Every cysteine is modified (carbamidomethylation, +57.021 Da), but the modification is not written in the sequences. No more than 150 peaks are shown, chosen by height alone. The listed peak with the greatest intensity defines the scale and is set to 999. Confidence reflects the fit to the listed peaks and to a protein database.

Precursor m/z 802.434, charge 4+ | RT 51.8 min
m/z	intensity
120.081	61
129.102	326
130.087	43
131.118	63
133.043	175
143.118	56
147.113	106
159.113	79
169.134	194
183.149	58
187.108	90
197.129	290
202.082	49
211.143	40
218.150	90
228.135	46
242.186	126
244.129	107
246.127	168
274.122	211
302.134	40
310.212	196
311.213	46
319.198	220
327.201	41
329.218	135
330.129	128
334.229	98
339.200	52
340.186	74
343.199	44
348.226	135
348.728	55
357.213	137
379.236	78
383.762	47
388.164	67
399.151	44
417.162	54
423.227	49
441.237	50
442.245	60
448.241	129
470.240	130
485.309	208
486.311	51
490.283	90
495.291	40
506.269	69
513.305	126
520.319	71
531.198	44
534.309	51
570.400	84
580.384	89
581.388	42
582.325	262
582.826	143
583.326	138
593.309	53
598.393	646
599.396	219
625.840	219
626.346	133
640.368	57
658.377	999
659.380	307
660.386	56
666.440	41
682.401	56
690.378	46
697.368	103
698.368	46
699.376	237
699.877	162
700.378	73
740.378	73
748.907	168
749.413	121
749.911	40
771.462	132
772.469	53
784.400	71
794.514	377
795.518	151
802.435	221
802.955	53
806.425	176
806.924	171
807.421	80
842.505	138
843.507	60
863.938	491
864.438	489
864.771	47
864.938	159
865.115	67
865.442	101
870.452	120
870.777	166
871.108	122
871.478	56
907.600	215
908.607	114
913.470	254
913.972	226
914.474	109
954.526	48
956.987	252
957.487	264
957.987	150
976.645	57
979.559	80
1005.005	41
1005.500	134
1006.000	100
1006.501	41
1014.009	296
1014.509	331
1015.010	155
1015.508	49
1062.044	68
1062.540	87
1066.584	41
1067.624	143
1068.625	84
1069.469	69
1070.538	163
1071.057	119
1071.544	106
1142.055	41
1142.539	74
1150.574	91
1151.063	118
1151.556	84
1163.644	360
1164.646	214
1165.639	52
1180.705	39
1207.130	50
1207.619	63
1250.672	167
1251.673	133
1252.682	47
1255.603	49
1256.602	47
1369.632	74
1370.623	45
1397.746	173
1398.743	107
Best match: LKSVGIPVLCLNSVDDVFSPSHAIPIETAK (prob. 99%)
Elemental formula: C144H236N36O44S
Monoisotopic mass: 3205.7057 Da
Explained intensity: 84%
Measured neutral mass: 3205.707 Da
Peak annotations: y6 (658.38), b6 (598.39), y16^2 (863.94), y16^2 isotope (864.44), b8 (794.51), y11 (1163.64), y19^2 isotope (1014.51), y1-H2O (129.10), y6 isotope (659.38), y19^2 (1014.01), internal PV (197.13), y18^2 isotope (957.49), y11^2 (582.33), y17^2 (913.47), y18^2 (956.99), y13^2 (699.38), y17^2 isotope (913.97), parent^4 (802.44), y3 (319.20), y12^2 (625.84), b6 isotope (599.40), b9 (907.60), y11 isotope (1164.65), internal LC (274.12), b5 (485.31), internal IPV (310.21), internal PV-CO (169.13), y15^2 (806.43), C(cam) immonium (133.04), y13 (1397.75), y15^2 isotope (806.92), y14^2 (748.91), internal LC-CO (246.13), y12 (1250.67), y13^2 isotope (699.88), y16^2 2nd isotope (864.94), y19^2 2nd isotope (1015.01), b8 isotope (795.52), y18^2 2nd isotope (957.99), y11^2 isotope (582.83), b10 (1067.62), internal PVLCL (583.33), y8 (842.51), internal SVGI (357.21), b3 (329.22), b7^2 (348.23), y19-NH3^2 (1005.50), y12^2 isotope (626.35), y12 isotope (1251.67), y7 (771.46), internal PVLC (470.24), y4 (448.24), internal VDD (330.13), b2 (242.19), y14^2 isotope (749.41), y24^3 (870.45), b9 isotope (908.61), y17^2 2nd isotope (914.47), internal SVG (244.13), y13 isotope (1398.74), y1 (147.11), internal PVLCLN (697.37), y16^2 3rd isotope (865.44), y19-NH3^2 isotope (1006.00), y21^2 (1150.57), internal SV (187.11), y2 (218.15), y9^2 (490.28), b6-H2O (580.38), b10 isotope (1068.63), a6 (570.40), y15^2 2nd isotope (807.42), y9 (979.56), internal SV-CO (159.11), internal PIE (340.19), y13^2 2nd isotope (700.38), internal PSHAI (506.27), internal CLN (388.16), F immonium (120.08), y8 isotope (843.51), internal IP-CO (183.15), y6-H2O (640.37), y6 2nd isotope (660.39), b7^2 isotope (348.73), internal SVDD (417.16), y7 isotope (772.47), y11 2nd isotope (1165.64), b5 isotope (486.31), internal PIET (441.24), y19^2 3rd isotope (1015.51), internal NS (202.08), y12 2nd isotope (1252.68), internal LN (228.14), internal PVLCLN isotope (698.37), internal IPV isotope (311.21), y1-NH3 (130.09), b6-H2O isotope (581.39), y19-H2O^2 (1005.01), y21-NH3^2 (1142.06), y10 (1066.58), y19-NH3^2 2nd isotope (1006.50), y14^2 2nd isotope (749.91), internal SVD (302.13), internal IP (211.14), b11 (1180.71)

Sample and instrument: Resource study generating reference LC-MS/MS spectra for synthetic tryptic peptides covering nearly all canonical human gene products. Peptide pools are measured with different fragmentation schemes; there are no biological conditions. Experimental condition: run type: standard. Fragmentation = HCD. The sample consists of synthetic peptides.